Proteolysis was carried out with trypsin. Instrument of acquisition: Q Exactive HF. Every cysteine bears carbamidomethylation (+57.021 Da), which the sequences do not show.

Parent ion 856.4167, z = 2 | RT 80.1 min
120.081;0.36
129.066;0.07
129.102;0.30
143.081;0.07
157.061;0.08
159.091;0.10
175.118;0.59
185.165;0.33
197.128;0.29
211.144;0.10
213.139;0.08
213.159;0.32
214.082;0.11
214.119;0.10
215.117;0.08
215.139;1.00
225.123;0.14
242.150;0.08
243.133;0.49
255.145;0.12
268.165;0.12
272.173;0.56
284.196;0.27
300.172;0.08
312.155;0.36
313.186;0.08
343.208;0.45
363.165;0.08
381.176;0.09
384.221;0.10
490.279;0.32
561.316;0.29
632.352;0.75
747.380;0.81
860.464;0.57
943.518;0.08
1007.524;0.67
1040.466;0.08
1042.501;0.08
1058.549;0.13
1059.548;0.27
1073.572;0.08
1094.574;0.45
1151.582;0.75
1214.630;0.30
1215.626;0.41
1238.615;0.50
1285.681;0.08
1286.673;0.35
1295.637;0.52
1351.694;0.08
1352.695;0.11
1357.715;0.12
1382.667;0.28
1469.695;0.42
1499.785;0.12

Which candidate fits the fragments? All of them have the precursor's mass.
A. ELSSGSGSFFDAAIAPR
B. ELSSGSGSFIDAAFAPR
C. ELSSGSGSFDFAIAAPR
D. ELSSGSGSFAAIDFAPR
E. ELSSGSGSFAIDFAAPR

Chosen: B (ELSSGSGSFIDAAFAPR). Count the b and y ions that match: 12 for A, 16 for B, 12 for C, 13 for D and 13 for E.

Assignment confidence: very strong
Fragment assignments:
imm(F) 120.081
int. AA 143.081
y1+ 175.118
a2+ 215.139
b2-H2O+ 225.123
b2+ 243.133
y2-NH3+ 255.145
y2+ 272.173
b3-H2O+ 312.155
y3+ 343.208
y4+ 490.279
y5+ 561.316
y6+ 632.352
y7+ 747.380
y8+ 860.464
y9+ 1007.524
y10+ 1094.574
y11+ 1151.582
y12+ 1238.615
y13+ 1295.637
y14+ 1382.667
y15+ 1469.695